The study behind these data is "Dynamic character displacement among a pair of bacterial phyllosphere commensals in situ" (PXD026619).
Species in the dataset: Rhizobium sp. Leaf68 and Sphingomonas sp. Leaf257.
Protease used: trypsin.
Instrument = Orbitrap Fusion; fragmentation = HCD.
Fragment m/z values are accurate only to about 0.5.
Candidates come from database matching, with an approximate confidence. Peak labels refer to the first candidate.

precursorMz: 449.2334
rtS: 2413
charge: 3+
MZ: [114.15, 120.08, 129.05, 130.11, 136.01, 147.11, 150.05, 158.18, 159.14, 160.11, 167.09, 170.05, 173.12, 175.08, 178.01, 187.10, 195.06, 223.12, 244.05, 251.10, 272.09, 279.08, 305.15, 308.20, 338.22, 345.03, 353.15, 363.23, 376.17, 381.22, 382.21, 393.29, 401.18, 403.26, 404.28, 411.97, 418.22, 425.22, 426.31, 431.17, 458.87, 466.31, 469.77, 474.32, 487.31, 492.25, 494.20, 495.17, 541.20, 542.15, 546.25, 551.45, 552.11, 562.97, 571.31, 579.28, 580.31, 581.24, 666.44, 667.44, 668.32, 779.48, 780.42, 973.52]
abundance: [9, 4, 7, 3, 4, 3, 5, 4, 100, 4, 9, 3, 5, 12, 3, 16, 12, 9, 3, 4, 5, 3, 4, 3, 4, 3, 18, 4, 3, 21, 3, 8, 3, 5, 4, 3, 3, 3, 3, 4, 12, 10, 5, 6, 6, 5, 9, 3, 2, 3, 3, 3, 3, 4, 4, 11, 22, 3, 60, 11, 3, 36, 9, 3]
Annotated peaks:
175.08 y1 +R
393.29 y3 +AF
492.25 y4 +V
579.28 y5 +S
666.44 y6 +S
779.48 y7 +I
458.87 y8++ +H
973.52 y9 +G
487.31 y9++
580.31 y11++ +GE
187.10 b2 +SV
244.05 b3 +G
305.15 y2-NH3
376.17 y3-NH3
474.32 y4-H2O
159.14 a2
381.22 y7-H2O++ or y11-H2O+++
120.08 Imm-F
667.44 y6 isotope
780.42 y7 isotope
Candidate: SVGEGHISSVAFR (confidence 0.99)
Molecular formula: C58H92N18O19
Calculated mass: 1344.6786 Da
Protein match: Glycoside hydrolase family 130 protein (N4G62_08645, A0ABU5LQ97)
Neutral mass: 1344.678 Da
Order taken from the database: S1-V2, A11-F12